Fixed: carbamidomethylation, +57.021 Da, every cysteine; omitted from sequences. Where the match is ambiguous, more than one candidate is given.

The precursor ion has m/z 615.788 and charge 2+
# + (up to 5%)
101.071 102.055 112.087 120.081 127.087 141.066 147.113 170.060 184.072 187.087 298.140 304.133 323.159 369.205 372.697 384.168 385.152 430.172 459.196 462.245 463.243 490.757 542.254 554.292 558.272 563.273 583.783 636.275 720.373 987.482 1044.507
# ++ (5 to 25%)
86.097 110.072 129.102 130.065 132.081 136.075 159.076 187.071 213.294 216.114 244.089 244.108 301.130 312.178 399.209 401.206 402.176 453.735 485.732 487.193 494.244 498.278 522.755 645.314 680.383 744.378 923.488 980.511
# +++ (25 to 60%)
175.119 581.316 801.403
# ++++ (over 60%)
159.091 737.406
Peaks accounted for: y1 at 175.119; y2 at 312.178; y3 at 399.209; y4 at 498.278; y5 at 645.314; y5(2+) at 323.159; y6 at 744.378; y6(2+) at 372.697; y7 at 801.403; y7(2+) at 401.206; y8 at 987.482; y8(2+) at 494.244; y9 at 1044.507; y9(2+) at 522.755; y10(2+) at 558.272; b2 at 187.071; b3 at 244.089; b4 at 430.172; b5 at 487.193; y5-64 at 581.316; y6-64 at 680.383; y7-64 at 737.406; y7-64(2+) at 369.205; y8-64 at 923.488; y8-64(2+) at 462.245; y8-17(2+) at 485.732; y9-64 at 980.511; y9-64(2+) at 490.757; a2 at 159.076; a4 at 402.176; a5 at 459.196; GW-28 internal at 216.114; GW internal at 244.108; GWG internal at 301.130; GVM(ox) internal at 304.133; H immonium at 110.072; R-17 immonium at 112.087; W immonium at 159.091
Rank 1: DAGWGVM(ox)VSHR, 0.99
Mods: oxidation on M7; Share of listed intensity explained: 82%; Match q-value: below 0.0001; Species: Dreissena polymorpha; Precursor neutral mass: 1229.561 Da; Residues whose order the peaks leave open: none

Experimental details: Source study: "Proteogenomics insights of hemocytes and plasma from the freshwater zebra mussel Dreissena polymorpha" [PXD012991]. Material from Dreissena polymorpha was analysed. Proteolytic enzyme: trypsin. Data were collected on Q Exactive.